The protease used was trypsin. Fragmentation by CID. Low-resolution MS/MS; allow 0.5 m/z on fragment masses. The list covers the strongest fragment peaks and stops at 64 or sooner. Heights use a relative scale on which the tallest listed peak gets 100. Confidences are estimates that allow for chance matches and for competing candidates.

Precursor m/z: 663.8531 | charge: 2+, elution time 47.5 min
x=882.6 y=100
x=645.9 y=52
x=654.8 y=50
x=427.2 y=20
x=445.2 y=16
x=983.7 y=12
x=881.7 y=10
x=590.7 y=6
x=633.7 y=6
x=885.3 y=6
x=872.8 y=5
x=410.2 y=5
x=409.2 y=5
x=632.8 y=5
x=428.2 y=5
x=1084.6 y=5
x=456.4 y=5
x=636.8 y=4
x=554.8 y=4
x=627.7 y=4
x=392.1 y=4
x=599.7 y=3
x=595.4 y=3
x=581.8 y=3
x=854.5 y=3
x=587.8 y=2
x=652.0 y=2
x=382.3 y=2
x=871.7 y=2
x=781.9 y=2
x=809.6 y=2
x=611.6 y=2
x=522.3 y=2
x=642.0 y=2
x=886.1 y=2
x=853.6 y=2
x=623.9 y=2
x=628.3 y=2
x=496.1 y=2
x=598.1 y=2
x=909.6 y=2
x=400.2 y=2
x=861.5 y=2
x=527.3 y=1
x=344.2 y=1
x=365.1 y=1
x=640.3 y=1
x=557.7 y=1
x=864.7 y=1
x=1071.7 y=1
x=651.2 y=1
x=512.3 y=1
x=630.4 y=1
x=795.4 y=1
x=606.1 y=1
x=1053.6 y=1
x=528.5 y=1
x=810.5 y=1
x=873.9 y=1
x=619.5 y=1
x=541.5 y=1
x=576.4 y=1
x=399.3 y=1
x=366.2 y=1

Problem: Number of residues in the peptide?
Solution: 13 residues in total.

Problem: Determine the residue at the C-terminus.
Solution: That is lysine (K).

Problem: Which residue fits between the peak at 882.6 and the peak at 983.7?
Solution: The two peaks differ by 101.1; this matches threonine (T), residue mass 101.0.

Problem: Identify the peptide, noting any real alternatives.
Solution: GANTTPETVSLTK[+8.0142]
P(correct): 99%

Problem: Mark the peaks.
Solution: b5-H2O = 427.2; b5 = 445.2; y4 = 456.4; precursor-H2O²⁺ = 654.8; b9-NH3 = 854.5; y8 = 882.6; y9 = 983.7; y10 = 1084.6

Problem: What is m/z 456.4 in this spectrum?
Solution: The annotation at m/z 456.4 is y4, which stands for the last 4 residues (SLTK), charge 1+.

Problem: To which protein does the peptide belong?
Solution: UDP-N-acetylmuramoyl-L-alanyl-D-glutamate--L-lysine ligase (murE, P65479), residues 149 to 161.

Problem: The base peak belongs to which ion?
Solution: For m/z 882.6, the assignment is y8: the last 8 residues (PETVSLTK), charge 1+.

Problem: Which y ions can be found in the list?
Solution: y4, y8, y9 and y10.